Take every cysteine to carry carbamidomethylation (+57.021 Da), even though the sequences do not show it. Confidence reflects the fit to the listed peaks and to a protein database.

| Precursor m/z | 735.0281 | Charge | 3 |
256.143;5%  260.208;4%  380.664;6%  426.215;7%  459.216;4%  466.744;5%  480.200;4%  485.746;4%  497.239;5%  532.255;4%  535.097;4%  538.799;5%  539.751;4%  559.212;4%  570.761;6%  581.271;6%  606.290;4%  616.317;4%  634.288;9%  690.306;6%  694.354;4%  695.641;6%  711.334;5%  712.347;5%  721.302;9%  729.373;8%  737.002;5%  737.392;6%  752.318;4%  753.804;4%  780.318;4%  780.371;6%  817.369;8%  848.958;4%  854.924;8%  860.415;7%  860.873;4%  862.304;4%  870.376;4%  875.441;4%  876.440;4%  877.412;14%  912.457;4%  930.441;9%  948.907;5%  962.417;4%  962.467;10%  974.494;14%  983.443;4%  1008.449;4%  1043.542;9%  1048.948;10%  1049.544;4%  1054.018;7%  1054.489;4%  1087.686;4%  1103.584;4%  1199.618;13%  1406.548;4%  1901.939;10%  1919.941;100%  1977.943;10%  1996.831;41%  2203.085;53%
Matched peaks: [(256.14, "a2"), (459.22, "b8 2+"), (712.35, "y12 2+"), (780.37, "b7"), (817.37, "y6"), (854.92, "y15 2+"), (912.46, "b16-NH3 2+"), (930.44, "y7"), (1043.54, "y8"), (1199.62, "y10"), (1901.94, "y17-H2O"), (1919.94, "y17")]
Ranking:
1) PWPNVDAHSGVLLQYYGMR (confidence 75%)
Observed mass: 2202.062 Da

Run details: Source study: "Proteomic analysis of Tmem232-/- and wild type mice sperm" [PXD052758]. organism=Mus musculus. Recorded for this sample: material: sperm from caudal epididymis; time: 8 weeks old; multiplexed genotypes: Tmem232 knockout and wild type. The proteins were cleaved with trypsin. The mass spectrometer used for acquisition was timsTOF Pro. Note that fragments of known charge are reported as if singly charged.